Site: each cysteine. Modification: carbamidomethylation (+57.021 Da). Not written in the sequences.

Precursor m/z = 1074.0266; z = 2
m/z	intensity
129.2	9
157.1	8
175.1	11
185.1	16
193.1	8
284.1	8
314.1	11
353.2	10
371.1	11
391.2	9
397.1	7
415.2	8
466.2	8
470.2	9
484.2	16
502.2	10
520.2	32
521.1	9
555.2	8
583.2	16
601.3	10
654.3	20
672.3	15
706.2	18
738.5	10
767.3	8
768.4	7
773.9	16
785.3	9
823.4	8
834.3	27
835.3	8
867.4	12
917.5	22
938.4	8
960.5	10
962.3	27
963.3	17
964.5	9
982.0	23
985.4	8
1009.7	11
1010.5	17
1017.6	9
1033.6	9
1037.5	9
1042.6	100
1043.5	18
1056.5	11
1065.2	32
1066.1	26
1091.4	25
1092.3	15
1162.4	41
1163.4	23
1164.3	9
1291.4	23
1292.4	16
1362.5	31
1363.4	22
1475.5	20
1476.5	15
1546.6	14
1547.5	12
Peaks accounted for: 1162.4 y10+, 520.2 y4+, 1065.2 parent-H2O++, 1362.5 y12+, 834.3 y7+, 962.3 y8+, 1091.4 y9+, 1163.4 y10+ 13C, 1291.4 y11+, 982.0 y18++, 1363.4 y12+ 13C, 917.5 y17++, 654.3 b7-H2O+, 1475.5 y13+, 706.2 y6+, 963.3 y8+ 13C, 1292.4 y11+ 13C, 583.2 b6-H2O+, 185.1 b2+, 773.9 y14++, 672.3 b7+, 1092.3 y9+ 13C, 1476.5 y13+ 13C, 1546.6 y14+, 1547.5 y14+ 13C, 314.1 b3+, 1056.5 b11+, 175.1 y1+, 502.2 b5+, 738.5 y13++, 601.3 b6+, 1017.6 y19++, 521.1 y4+ 13C, 391.2 y3+, 785.3 b8+, 835.3 y7+ 13C, 823.4 y15++, 767.3 b8-H2O+, 985.4 b10+, 415.2 b4+, 397.1 b4-H2O+
ID: LAETSVALAEAEKQADESER, secure
Modifications: none | Chemical formula: C88H147N25O37 | Calculated mass: 2146.0390 Da | Share of listed intensity explained: 67% | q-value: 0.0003 | From protein: Tropomyosin (A0A913Y901) | Residues: 64-83 | Species: Exaiptasia diaphana | Precursor neutral mass: 2146.039 Da | Order not fixed by the main ion series: A15-D16, S18-E19

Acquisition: The analysed material came from Exaiptasia diaphana. The sample: material: host tissue fraction (symbionts removed). Enzyme used for proteolysis: trypsin. Recorded with HCD fragmentation (instrument: Orbitrap Fusion Lumos). Expect fragment mass errors of up to 0.5 m/z.